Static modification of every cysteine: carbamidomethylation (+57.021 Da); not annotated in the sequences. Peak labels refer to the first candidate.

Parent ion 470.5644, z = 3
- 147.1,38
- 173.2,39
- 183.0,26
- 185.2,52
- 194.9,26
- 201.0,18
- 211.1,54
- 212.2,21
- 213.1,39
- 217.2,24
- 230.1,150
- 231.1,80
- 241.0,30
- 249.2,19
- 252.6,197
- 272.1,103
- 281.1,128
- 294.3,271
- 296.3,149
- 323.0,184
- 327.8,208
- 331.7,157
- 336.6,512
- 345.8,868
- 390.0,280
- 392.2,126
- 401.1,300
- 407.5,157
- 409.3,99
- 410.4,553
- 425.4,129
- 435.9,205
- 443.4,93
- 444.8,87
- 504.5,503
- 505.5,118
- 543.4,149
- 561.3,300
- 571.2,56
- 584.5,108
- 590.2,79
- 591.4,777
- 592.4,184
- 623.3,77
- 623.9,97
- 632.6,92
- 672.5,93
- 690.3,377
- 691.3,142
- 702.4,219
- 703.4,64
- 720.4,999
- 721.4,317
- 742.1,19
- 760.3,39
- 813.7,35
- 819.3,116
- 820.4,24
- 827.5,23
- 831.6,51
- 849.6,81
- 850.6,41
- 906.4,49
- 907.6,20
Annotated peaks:
- y6, 720.4
- b6^2, 345.8
- y5, 591.4
- b7^2, 410.4
- y4, 504.5
- b6, 690.3
- y6 iso1, 721.4
- b5, 561.3
- b7-18^2, 401.1
- y2, 294.3
- y5 iso1, 592.4
- y3, 407.5
- b2, 230.1
- b5-18, 543.4
- y5^2, 296.3
- b6 iso1, 691.3
- y7^2, 425.4
- y4 iso1, 505.5
- b7, 819.3
- b11^2, 632.6
- b8-18^2, 444.8
- y7, 849.6
- y7-18, 831.6
- b8, 906.4
- y7 iso1, 850.6
- b2-17, 213.1
- b3^2, 173.2
- y1, 147.1
- b7 iso1, 820.4
Suggested sequence: TKDN[+0.9840]TEESPIFK, 90%
Formula: C61H96N14O24
Monoisotopic mass: 1408.6722 Da
Precursor error: -0.6 ppm
Intensity explained: 67%
Backbone bonds with an ion: 9 of 11
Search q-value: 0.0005
Protein: Replication initiation factor RepA (repA, Q84BM6)
Observed mass: 1408.671 Da
Order not fixed by the main ion series: T1-K2, N4-T5

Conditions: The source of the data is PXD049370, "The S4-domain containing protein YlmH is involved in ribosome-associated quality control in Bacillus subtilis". Species: Bacillus subtilis subsp. subtilis str. 168. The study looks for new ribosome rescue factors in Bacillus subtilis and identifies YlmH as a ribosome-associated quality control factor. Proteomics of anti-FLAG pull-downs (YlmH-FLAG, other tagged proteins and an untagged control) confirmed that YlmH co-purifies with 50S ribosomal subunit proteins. Sample conditions: strain: 168; material: cells; medium: LB; extract: anti-FLAG affinity pull-down, in-gel tryptic digest. The protease used was trypsin. MS/MS acquired on Q Exactive Plus. Fragment masses are of low resolution, good to about 0.5 m/z.